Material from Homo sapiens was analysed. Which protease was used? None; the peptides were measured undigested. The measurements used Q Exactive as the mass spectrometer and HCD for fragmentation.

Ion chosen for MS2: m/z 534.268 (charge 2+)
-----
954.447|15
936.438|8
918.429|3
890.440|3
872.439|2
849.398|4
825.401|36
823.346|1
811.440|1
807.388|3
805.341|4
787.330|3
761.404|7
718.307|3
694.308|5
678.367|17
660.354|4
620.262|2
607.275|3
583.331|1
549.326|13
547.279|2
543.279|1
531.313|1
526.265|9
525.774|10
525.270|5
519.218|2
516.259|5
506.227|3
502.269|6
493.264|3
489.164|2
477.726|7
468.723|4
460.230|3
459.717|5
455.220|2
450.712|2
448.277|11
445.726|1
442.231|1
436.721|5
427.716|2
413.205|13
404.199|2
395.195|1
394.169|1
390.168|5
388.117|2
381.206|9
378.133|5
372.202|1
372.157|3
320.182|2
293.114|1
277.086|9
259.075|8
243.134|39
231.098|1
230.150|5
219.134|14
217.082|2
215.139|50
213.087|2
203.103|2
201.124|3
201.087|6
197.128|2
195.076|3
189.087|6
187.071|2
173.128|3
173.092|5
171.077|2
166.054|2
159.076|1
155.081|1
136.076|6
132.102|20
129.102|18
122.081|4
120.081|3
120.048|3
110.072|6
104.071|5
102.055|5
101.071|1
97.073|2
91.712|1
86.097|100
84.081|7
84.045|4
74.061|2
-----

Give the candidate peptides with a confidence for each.
IEM(ox)ETKTSI [0.99]

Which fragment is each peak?
132.102,y1
219.134,y2
320.182,y3
448.277,y4
549.326,y5
678.367,y6
825.401,y7
413.205,y7 2+
954.447,y8
477.726,y8 2+
243.134,b2
390.168,b3
519.218,b4
620.262,b5
849.398,b7
936.438,b8
468.723,b8 2+
201.124,y2-H2O
531.313,y5-H2O
660.354,y6-H2O
761.404,y7-CH4SO
807.388,y7-H2O
381.206,y7-CH4SO 2+
404.199,y7-H2O 2+
445.726,y8-CH4SO 2+
372.157,b3-H2O
872.439,b8-CH4SO
918.429,b8-H2O
459.717,b8-H2O 2+
215.139,a2
502.269,parent-CH4SO 2+
525.270,parent-H2O 2+
171.077,internal TS-H2O
189.087,internal TS
203.103,internal ET-CO
213.087,internal ET-H2O
230.150,internal TK
231.098,internal ET
259.075,internal EM(ox)-H2O
277.086,internal EM(ox)
378.133,internal M(ox)ET
506.227,internal M(ox)ETK
74.061,Imm-T
84.045,Imm-E-H2O
84.081,Imm-K-NH3
86.097,Imm-L/I
102.055,Imm-E

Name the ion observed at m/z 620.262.
The ion observed at m/z 620.262 is b5. It represents the first 5 residues (IEMET), charge 1+.

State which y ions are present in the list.
y1, y2, y3, y4, y5, y6, y7 and y8.

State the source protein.
Activating signal cointegrator 1 complex subunit 1 (ASCC1, Q8N9N2), residues 112 to 120.